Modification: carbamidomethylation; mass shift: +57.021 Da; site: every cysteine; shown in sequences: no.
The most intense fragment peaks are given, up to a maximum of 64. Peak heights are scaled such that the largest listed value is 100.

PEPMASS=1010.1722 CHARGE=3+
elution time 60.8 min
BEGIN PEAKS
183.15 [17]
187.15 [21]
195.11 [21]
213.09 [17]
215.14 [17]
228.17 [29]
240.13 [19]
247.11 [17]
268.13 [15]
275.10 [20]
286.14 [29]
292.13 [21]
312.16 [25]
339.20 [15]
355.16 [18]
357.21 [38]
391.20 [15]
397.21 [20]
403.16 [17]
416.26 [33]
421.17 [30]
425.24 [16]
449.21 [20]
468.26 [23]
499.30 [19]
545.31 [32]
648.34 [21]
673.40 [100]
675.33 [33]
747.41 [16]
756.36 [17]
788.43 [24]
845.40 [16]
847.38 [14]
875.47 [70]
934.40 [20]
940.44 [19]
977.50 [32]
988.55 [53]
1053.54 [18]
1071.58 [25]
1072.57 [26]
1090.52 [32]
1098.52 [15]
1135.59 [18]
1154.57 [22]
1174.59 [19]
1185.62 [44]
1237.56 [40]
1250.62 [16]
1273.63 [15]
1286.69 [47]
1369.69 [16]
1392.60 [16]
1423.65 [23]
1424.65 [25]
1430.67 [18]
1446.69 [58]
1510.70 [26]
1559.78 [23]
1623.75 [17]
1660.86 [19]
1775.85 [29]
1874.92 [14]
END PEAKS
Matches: {"VKEYQVETIVDTLCTNM(+15.99)LSDKEQLR": "99%"}
PTMs: oxidation on M17
Precursor mass error: +1.8 ppm
Explained intensity: 37%
Cleavages seen: 12 of 24
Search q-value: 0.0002
Source protein: Cullin-associated NEDD8-dissociated protein 1 (CAND1, Q86VP6)
Residues: 79-103
Precursor neutral mass: 3027.495 Da
Order taken from the database: V1-K2, Y4-Q5, E7-T8, I9-L13, C14-M17, Q23-R25
Matched peaks:
228.17: b2
339.20: b3-H2O
357.21: b3
391.20: int. YQV
403.16: int. EYQ-H2O
416.26: y3
421.17: int. EYQ
545.31: y4
648.34: b5
673.40: y5
747.41: b6
788.43: y6
875.47: y7
977.50: b8
988.55: y8
1072.57: b9-H2O
1510.70: y12
1559.78: y13-CH4SO

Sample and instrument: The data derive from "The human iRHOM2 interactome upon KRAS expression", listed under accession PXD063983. Species: Homo sapiens. Experimental condition: material: cells (anti-HA immunoprecipitate); genotype: HA-iRhom2 wild type; treatment: KRAS G12V expression; medium: DMEM high glucose with 10% FBS; extract: anti-HA pull-down, on-bead tryptic digest. Cleavage enzyme: trypsin. Peptides were fragmented with HCD and the spectra were recorded on Q Exactive.